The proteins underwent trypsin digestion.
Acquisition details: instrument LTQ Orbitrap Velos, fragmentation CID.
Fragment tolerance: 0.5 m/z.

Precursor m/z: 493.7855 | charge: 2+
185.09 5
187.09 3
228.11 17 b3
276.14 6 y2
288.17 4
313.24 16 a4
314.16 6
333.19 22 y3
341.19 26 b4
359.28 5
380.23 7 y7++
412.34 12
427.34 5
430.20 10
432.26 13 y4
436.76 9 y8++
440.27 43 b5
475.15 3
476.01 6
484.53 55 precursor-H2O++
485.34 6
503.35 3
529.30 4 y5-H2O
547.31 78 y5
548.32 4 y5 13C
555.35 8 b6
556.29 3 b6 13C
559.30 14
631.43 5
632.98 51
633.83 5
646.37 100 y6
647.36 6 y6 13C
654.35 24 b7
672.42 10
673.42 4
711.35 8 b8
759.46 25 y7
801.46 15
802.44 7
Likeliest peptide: GGLLVDVGTR
Estimated confidence: 99%
Lower-ranked matches: none found
Theoretical neutral mass: 985.5556 Da
Bond coverage: 7 of 9
Precursor neutral mass: 985.556 Da
Order taken from the database: T9-R10